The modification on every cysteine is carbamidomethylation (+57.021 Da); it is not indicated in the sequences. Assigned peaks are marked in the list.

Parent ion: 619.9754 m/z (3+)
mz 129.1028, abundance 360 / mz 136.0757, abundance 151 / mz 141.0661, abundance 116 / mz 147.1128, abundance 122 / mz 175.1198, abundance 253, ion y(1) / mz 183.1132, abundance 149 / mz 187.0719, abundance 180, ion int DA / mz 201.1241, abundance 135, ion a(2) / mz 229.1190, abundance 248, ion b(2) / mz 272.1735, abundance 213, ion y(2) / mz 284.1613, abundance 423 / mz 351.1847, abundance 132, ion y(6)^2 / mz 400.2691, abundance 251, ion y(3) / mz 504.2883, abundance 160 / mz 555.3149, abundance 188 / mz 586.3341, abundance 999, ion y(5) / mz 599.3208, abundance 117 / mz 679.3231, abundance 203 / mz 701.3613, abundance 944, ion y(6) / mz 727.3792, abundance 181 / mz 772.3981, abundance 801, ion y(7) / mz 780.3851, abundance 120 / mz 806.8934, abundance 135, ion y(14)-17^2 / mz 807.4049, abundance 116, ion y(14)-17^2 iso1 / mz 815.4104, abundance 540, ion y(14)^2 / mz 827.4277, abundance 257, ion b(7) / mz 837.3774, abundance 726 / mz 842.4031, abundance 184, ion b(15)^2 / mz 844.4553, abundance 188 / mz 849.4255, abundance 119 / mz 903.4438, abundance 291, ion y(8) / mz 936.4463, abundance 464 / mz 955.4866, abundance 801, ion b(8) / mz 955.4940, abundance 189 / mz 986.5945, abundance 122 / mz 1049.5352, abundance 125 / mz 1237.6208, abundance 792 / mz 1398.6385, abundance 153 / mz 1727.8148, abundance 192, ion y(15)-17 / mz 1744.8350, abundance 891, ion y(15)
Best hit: LDALREEQMAN(deam)GEKPR
Estimated confidence: 0.99
Calculated monoisotopic mass: 1856.9051 Da
Precursor error: -0.4 ppm
Share of listed intensity explained: 59%
Backbone bonds with an ion: 10 of 15
Precursor neutral mass: 1856.904 Da
Order not fixed by the main ion series: A3-E7, G12-E13

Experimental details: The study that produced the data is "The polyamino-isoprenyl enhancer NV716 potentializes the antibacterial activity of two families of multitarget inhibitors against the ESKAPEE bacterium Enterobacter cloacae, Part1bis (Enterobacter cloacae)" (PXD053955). Species: Enterobacter cloacae. Conditions of this sample: strain: ATCC 23355; material: cell lysate; extract: streptavidin enrichment of click-labelled proteins. For digestion, trypsin was used. The instrument was Q Exactive Plus. Note that fragments of known charge are reported as if singly charged.